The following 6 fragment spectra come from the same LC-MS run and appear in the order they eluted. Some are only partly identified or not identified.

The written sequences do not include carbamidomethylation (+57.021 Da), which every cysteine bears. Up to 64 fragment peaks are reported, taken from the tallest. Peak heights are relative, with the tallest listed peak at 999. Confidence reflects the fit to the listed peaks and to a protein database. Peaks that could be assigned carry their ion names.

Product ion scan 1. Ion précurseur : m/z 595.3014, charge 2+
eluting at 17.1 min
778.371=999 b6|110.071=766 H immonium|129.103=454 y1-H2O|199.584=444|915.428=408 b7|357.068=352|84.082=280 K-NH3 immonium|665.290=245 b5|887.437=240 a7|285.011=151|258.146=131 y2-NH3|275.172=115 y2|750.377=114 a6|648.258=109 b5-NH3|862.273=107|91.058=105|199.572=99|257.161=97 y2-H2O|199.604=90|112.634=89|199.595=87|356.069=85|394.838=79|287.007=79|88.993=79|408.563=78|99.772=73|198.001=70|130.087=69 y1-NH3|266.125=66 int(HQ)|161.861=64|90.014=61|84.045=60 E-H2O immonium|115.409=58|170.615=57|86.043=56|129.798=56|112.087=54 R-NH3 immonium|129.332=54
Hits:
* RYESELHQK (probable, 90%)
Monoisotopic mass: 1188.5887 Da

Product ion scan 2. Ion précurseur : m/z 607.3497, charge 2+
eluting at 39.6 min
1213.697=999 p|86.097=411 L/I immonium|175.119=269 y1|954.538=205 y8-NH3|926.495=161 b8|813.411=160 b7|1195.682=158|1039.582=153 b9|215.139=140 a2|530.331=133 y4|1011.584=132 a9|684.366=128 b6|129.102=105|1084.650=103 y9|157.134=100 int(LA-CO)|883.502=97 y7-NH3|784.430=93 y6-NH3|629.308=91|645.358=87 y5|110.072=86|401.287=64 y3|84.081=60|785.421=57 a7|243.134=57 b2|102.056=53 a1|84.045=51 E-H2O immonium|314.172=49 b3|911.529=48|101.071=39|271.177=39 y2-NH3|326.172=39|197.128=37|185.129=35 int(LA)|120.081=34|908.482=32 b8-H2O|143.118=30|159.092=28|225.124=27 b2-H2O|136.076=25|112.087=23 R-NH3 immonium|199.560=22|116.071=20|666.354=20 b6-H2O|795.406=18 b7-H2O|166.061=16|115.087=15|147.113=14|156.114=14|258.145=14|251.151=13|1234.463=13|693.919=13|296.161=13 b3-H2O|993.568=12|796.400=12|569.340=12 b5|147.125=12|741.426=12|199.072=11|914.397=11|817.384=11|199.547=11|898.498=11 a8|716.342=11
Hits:
* ELAVRDELIR (secure, 99%)
Monoisotopic mass: 1212.6826 Da

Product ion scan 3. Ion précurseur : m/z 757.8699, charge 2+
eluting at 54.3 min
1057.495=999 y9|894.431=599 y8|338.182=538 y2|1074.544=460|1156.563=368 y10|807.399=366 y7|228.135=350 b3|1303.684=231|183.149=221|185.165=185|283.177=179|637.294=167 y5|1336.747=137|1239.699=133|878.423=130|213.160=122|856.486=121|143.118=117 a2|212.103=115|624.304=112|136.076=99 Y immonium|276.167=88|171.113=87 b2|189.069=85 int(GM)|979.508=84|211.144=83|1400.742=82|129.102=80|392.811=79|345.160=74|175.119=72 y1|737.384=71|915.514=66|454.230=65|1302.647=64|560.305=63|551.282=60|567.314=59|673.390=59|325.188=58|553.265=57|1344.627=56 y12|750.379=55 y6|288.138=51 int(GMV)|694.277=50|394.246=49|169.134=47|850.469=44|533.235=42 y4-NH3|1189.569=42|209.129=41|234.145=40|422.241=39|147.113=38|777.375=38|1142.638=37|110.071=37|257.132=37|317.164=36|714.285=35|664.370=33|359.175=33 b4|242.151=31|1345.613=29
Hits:
* GIGMVYSGLSPDYR (secure, 99%)
Monoisotopic mass: 1513.7235 Da
Likely co-fragmented peptide: LPPNIEIIAATM[Oxidation]SK (2+, m/z 757.42): 147.113 (y1) | 211.144 (b2) | 234.145 (y2) | 422.241 (b4) | 553.265 (y5) | 624.304 (y6) | 664.370 (b6) | 737.384 (y7) | 850.469 (y8) | 979.508 (y9) | 1400.742 (y13)

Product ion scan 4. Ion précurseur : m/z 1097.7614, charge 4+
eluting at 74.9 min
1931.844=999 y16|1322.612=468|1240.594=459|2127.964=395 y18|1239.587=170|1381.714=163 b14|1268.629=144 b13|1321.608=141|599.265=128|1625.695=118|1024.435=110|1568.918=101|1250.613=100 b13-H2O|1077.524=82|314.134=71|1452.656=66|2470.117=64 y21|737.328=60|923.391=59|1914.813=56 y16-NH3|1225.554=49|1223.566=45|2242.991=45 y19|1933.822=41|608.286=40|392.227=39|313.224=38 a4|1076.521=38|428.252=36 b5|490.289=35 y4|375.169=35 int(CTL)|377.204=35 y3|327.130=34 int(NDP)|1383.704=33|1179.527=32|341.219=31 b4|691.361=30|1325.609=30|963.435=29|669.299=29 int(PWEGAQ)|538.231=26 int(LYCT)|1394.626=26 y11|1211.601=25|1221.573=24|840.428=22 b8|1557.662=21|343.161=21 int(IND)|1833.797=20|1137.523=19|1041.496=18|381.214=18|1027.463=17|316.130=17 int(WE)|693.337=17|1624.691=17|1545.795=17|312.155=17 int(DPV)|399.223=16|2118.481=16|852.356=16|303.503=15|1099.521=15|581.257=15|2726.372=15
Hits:
* AVGISPWEGAQTALYCTLINDPVPGGYYSNCEREELTEK (probable, 90%)
Monoisotopic mass: 4387.0413 Da

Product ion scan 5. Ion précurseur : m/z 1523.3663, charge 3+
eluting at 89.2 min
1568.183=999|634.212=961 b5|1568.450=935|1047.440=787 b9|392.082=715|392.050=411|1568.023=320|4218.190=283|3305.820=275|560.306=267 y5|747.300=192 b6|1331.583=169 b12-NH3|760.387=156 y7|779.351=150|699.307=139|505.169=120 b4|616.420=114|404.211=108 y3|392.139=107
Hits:
* DTCQEISNVISTPMGLNADYDEDDLLRELEELEAEGVEQK (uncertain, 60%)
* something unlisted (uncertain, 40%)

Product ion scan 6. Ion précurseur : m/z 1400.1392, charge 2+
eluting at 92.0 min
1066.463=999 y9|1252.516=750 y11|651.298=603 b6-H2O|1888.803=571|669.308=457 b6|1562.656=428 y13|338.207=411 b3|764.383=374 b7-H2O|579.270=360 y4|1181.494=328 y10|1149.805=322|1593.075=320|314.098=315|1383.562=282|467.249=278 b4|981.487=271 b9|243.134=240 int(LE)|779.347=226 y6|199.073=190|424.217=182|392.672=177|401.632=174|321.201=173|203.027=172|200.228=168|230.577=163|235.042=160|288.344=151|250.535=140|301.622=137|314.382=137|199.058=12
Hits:
* [Gln->pyro-Glu]-QLLEDSLQAQQYFADASEAESWMR (probable, 90%)
Monoisotopic mass: 2798.2494 Da

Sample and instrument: Derived from Schistosoma mansoni. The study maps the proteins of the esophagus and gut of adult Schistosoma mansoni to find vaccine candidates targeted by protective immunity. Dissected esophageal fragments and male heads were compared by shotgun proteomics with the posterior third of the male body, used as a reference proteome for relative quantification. Enzymatic digestion was performed using trypsin.